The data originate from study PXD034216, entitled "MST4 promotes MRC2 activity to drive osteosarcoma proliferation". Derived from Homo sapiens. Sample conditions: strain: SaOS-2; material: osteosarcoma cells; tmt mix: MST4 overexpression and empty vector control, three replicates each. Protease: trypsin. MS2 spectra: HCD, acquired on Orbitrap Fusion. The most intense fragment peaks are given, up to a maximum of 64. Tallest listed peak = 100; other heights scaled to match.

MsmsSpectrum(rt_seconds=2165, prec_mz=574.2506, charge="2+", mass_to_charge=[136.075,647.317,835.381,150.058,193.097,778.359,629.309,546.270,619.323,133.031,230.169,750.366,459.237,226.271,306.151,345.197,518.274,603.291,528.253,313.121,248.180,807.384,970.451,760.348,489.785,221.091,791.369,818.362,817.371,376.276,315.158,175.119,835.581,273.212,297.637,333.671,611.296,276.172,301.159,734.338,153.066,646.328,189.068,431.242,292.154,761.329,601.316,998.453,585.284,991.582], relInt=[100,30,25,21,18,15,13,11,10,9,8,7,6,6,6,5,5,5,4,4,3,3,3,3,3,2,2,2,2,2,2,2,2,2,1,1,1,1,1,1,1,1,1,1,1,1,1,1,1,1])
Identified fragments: 150.06 [y1 +M], 313.12 [y2 +Y], 345.20 [b1 +[+229.1629]-D], 459.24 [b2 +N], 546.27 [b3 +S], 647.32 [b4 +T], 778.36 [b5 +M], 835.38 [b6 +G], 629.31 [b4-H2O], 760.35 [b5-H2O], 761.33 [b5-NH3], 817.37 [b6-H2O], 431.24 [a2], 518.27 [a3], 619.32 [a4], 750.37 [a5], 807.38 [a6], 189.07 [internal MG], 193.10 [internal GY-CO], 221.09 [internal GY], 136.08 [imm(Y)], 230.17 [cleaved tag]
Putative peptide: [+229.1629]-DNSTMGYM [very high, 99%]
Elemental formula: C44[13C]4H75N10[15N]O17S2; Matched intensity: 81%; Observed mass: 1146.487 Da